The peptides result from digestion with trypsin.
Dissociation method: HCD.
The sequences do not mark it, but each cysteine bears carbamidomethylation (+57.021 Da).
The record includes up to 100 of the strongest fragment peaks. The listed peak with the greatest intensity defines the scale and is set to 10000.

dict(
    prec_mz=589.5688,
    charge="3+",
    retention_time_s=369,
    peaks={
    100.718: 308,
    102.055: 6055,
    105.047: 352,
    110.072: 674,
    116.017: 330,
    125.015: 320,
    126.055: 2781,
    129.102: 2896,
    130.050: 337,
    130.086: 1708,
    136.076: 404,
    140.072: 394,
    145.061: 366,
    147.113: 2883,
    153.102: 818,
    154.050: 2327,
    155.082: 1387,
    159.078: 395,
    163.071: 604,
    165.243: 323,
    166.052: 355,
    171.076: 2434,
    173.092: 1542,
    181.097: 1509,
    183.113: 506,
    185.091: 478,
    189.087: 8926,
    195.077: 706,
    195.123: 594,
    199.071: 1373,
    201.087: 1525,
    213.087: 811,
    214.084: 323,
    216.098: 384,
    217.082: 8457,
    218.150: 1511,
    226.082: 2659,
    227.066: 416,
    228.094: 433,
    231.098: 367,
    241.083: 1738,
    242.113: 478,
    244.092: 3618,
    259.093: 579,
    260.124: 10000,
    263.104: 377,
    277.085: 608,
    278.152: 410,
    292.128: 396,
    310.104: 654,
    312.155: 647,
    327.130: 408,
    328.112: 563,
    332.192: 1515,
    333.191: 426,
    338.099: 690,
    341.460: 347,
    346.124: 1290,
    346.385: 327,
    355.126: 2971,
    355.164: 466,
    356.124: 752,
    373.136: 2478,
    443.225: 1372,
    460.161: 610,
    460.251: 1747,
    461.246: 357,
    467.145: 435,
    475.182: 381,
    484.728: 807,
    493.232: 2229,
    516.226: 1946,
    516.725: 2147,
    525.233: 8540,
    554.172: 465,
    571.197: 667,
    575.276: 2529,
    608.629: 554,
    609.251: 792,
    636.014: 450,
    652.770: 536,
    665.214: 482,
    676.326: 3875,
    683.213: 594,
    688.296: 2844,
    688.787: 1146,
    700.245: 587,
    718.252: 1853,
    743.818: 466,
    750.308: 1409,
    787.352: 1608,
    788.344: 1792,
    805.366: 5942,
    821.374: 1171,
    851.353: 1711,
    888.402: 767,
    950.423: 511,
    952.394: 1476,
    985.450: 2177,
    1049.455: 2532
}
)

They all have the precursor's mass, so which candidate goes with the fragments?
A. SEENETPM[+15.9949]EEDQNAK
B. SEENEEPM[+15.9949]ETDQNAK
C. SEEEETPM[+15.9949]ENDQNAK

B

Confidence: fairly confident
Fragment matches: 147.113 (y1+); 218.150 (y2+); 332.192 (y3+); 460.251 (y4+); 575.276 (y5+); 676.326 (y6+); 805.366 (y7+); 952.394 (y8+); 1049.455 (y9+); 525.233 (y9++); 217.082 (b2+); 346.124 (b3+); 460.161 (b4+); 718.252 (b6+); 129.102 (y1-H2O+); 130.086 (y1-NH3+); 443.225 (y4-NH3+); 787.352 (y7-H2O+); 788.344 (y7-NH3+); 888.402 (y8-CH4SO+); 493.232 (y9-CH4SO++); 516.226 (y9-H2O++); 199.071 (b2-H2O+); 328.112 (b3-H2O+); 571.197 (b5-H2O+); 700.245 (b6-H2O+); 189.087 (a2+); 213.087 (internal-ET-H2O); 216.098 (internal-EN-CO); 226.082 (internal-EN-H2O); 231.098 (internal-ET); 241.083 (internal-EE-H2O); 244.092 (internal-EN); 259.093 (internal-EE); 277.085 (internal-M[+15.9949]E); 355.126 (internal-EEN-H2O); 373.136 (internal-EEN); 475.182 (internal-PM[+15.9949]ET); 102.055 (immonium E); 516.725 (y9-H2O++ 13C)